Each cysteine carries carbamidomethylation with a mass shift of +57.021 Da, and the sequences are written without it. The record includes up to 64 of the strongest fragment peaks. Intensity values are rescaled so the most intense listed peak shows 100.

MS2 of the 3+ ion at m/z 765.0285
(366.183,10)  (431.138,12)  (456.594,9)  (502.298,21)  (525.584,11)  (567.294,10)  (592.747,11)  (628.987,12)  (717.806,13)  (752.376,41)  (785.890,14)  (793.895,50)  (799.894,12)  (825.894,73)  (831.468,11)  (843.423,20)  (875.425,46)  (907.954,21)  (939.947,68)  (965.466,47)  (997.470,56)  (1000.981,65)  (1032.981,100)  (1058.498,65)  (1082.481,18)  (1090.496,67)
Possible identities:
1. LDADEVM[Oxidation]SGNREETLDLVDR (90%)
Mods: oxidation on M7 | Molecular formula: C92H153N27O39S | Calculated monoisotopic mass: 2292.0540 Da | Explained intensity: 85% | Cleavages seen: 9 of 19 | Observed mass: 2292.064 Da
Identified fragments: y4 (502.298) | y13 2+ (752.376) | y14-CH4SO 2+ (793.895) | y14 2+ (825.894) | y7 (831.468) | y15-CH4SO 2+ (843.423) | y15 2+ (875.425) | y16-CH4SO 2+ (907.954) | y16 2+ (939.947) | y17-CH4SO 2+ (965.466) | y17 2+ (997.470) | y18-CH4SO 2+ (1000.981) | y18 2+ (1032.981) | y19-CH4SO 2+ (1058.498) | y19 2+ (1090.496)

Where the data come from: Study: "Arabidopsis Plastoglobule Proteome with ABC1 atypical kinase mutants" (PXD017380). Derived from Arabidopsis thaliana. Recorded for this sample: strain: Col-0; time: 2.5 weeks growth; medium: soil, 16 hour photoperiod. Digestion: trypsin. Acquisition instrument: Q Exactive.